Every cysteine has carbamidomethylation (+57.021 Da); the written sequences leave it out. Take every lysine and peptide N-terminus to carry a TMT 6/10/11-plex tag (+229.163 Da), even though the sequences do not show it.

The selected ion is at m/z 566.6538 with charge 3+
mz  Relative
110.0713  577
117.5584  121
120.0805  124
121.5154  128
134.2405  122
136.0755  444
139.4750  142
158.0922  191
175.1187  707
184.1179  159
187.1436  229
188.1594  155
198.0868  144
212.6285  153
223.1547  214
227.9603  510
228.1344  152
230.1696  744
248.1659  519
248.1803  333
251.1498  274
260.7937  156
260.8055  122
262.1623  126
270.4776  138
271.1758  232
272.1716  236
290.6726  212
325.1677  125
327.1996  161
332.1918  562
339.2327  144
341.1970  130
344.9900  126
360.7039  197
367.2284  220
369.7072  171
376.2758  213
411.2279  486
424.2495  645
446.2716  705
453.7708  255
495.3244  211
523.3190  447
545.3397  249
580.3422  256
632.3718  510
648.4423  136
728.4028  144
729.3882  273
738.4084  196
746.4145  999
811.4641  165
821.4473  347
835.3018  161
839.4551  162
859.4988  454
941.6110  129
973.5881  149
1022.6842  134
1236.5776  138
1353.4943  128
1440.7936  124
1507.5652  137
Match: HGVGTGTLNSVGTLR
Certainty: 0.99
Runners-up: n/a
Molecular formula: C69[13C]4H125N22[15N]O23; Calculated monoisotopic mass: 1696.9423 Da; Mass error: -1.6 ppm; Protein match: Protein sidekick (sdk, O97394); Precursor neutral mass: 1696.940 Da
Ion assignments: 175.1187 [y1]; 446.2716 [y4]; 545.3397 [y5]; 632.3718 [y6]; 746.4145 [y7]; 859.4988 [y8]; 367.2284 [b1]; 184.1179 [b1^2]; 424.2495 [b2]; 212.6285 [b2^2]; 523.3190 [b3]; 262.1623 [b3^2]; 580.3422 [b4]; 290.6726 [b4^2]; 341.1970 [b5^2]; 738.4084 [b6]; 369.7072 [b6^2]; 839.4551 [b7]; 158.0922 [y1-NH3]; 271.1758 [y2-NH3]; 728.4028 [y7-H2O]; 729.3882 [y7-NH3]; 332.1918 [b5-H2O^2]; 360.7039 [b6-H2O^2]; 821.4473 [b7-H2O]; 411.2279 [b7-H2O^2]; 339.2327 [a1]; 495.3244 [a3]; 811.4641 [a7]; 228.1344 [int(LN)]; 110.0713 [imm H]; 230.1696 [cleaved tag]

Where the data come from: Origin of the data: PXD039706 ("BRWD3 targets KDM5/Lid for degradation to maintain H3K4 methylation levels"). Sample: Drosophila melanogaster. Sample details: material: embryos; time: 18-24 h after egg laying; extract: anti-HA immunoprecipitation; mixed conditions: BRWD3-HA IP and Oregon-R control IP, 3 replicates each. The digestion used trypsin. Acquisition: HCD on Orbitrap Fusion.